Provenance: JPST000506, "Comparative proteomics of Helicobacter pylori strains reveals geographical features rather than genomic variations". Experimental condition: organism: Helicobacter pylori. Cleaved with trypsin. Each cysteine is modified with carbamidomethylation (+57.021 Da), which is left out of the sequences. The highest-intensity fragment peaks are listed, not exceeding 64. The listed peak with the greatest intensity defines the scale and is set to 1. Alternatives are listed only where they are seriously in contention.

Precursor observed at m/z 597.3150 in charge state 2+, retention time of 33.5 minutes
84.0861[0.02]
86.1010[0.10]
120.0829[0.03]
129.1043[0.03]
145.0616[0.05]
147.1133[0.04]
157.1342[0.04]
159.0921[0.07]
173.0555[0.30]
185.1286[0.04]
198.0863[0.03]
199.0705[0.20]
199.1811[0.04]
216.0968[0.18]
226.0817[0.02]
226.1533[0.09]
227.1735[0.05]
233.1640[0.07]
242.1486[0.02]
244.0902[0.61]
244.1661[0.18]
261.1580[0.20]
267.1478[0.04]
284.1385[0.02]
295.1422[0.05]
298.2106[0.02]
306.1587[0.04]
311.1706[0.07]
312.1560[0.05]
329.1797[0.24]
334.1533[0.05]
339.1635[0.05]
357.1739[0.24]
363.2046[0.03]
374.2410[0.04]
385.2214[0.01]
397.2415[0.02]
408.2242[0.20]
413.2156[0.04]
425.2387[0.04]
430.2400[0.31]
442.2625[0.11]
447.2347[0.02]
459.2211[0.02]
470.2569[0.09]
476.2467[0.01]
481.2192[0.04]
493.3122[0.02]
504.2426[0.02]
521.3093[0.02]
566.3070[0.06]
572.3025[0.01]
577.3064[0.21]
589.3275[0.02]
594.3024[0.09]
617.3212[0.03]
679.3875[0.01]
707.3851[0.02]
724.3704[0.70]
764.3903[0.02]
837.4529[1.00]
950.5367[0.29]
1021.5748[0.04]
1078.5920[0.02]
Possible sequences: {"S[+27.9949]GAILFFWPK": 0.70, "[+27.9949]-SGAILFFWPK": 0.20}
Peak identities, assuming the first: y1 147.1133 | y2 244.1661 | y3 430.2400 | y4 577.3064 | y5 724.3704 | y6 837.4529 | y7 950.5367 | y8 1021.5748 | y9 1078.5920 | b2 173.0555 | b3 244.0902 | b4 357.1739 | b5 470.2569 | b6 617.3212 | b7 764.3903 | y2-H2O 226.1533 | y3-NH3 413.2156 | b3-H2O 226.0817 | b4-H2O 339.1635 | a2 145.0616 | a3 216.0968 | a4 329.1797 | a5 442.2625 | a6 589.3275 | IL internal 227.1735 | LF-CO internal 233.1640 | GAI internal 242.1486 | LF internal 261.1580 | FF-CO internal 267.1478 | WP internal 284.1385 | FF internal 295.1422 | AIL internal 298.2106 | FW-CO internal 306.1587 | FW internal 334.1533 | ILF internal 374.2410 | LFF internal 408.2242 | FFW internal 481.2192 | ILFF internal 521.3093 | LFFW internal 594.3024 | F immonium 120.0829 | W immonium 159.0921